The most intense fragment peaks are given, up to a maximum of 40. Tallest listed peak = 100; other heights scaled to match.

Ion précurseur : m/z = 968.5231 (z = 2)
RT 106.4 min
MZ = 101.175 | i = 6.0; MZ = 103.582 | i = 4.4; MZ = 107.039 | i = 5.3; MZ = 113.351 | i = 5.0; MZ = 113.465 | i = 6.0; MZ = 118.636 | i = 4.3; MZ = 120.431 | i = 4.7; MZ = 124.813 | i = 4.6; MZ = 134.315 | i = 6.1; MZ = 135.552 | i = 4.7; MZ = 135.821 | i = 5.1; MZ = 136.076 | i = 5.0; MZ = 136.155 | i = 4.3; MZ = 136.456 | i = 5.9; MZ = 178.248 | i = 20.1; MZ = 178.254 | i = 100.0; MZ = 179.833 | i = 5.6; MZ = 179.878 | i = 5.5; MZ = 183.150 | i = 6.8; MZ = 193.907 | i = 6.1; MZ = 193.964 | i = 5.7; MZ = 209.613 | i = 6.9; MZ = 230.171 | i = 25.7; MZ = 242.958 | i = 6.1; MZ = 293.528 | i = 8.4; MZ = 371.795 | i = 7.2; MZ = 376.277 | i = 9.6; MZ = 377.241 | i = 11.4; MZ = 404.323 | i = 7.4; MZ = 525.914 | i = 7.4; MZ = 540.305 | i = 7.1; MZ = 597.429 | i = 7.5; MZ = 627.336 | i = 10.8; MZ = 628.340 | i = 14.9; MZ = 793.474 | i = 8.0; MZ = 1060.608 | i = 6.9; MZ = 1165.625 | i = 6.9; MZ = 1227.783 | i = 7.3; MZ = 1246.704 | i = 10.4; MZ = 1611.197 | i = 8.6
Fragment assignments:
y1: 376.277
b1: 377.241
b2: 540.305
b3: 627.336
b8: 1165.625
imm. Y: 136.076
intact tag: 230.171
Peptide call: [+229.1629]-FYSPLNVDTFM[+15.9949]K[+229.1629] 0.90
PTMs: a TMT 6/10/11-plex tag on the N-terminus, oxidation on M11 and a TMT 6/10/11-plex tag on K12
Theoretical neutral mass: 1935.0218 Da
Matched intensity: 19%
Bond coverage: 5 of 11
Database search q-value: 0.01
Protein match: Histidinol dehydrogenase (hisD, B8FP19)
Residues whose order the peaks leave open: P4-D8, T9-M11

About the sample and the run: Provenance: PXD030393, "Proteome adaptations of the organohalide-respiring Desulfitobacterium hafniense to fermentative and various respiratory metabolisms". Taxon: Desulfitobacterium hafniense DCB-2. The digestion used trypsin. Spectra were recorded on Orbitrap Fusion Lumos using HCD fragmentation.